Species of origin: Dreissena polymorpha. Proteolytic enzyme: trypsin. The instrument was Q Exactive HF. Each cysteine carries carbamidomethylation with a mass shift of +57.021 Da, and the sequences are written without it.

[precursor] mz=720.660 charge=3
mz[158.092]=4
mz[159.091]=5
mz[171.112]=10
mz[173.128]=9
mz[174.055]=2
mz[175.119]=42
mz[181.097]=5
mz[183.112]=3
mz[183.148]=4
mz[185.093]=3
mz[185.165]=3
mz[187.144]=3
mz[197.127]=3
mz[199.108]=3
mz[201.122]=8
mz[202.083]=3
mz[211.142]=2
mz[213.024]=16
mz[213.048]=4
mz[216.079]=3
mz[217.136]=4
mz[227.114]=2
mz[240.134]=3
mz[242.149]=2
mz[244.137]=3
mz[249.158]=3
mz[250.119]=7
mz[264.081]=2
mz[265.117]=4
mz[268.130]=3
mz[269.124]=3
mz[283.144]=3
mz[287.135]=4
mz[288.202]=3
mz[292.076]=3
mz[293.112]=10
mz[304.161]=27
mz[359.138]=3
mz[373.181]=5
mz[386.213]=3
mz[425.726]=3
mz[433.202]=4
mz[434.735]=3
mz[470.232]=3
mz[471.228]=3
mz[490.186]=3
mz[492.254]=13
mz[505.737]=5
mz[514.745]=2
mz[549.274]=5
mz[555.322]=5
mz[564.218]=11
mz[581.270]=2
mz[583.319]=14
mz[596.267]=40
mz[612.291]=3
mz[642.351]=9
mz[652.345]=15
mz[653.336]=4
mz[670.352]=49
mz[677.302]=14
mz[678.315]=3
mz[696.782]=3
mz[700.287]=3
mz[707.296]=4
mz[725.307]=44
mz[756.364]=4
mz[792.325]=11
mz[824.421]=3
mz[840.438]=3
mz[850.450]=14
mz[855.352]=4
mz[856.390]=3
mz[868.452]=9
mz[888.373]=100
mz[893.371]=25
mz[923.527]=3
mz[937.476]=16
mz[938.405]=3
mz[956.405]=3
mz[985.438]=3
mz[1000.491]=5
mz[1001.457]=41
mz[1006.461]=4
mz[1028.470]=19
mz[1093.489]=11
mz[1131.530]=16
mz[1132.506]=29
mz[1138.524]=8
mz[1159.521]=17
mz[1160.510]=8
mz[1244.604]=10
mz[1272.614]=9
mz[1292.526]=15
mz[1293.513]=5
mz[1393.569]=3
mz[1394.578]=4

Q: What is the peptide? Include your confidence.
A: SREPLSPTCMLYEYEER [firm]

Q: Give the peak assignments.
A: 175.12 = y1, 304.16 = y2, 433.20 = y3, 596.27 = y4, 725.31 = y5, 888.37 = y6, 1001.46 = y7, 1132.51 = y8, 1292.53 = y9, 1393.57 = y10, 244.14 = b2, 373.18 = b3, 470.23 = b4, 583.32 = b5, 670.35 = b6, 868.45 = b8, 514.75 = b9++, 1159.52 = b10, 1272.61 = b11, 158.09 = y1-NH3, 287.14 = y2-NH3, 707.30 = y5-H2O, 227.11 = b2-NH3, 652.35 = b6-H2O, 425.73 = b8-H2O++, 505.74 = b9-H2O++, 555.32 = a5, 1131.53 = a10, 1244.60 = a11, 171.11 = internal PT-CO, 173.13 = internal LS-CO, 181.10 = internal PT-H2O, 183.11 = internal LS-H2O, 183.15 = internal PL-CO, 185.09 = internal SP, 199.11 = internal PT, 201.12 = internal LS, 211.14 = internal PL, 264.08 = internal CM-CO, 265.12 = internal YE-CO, 292.08 = internal CM, 293.11 = internal YE, 359.14 = internal PTC, 1394.58 = y10 isotope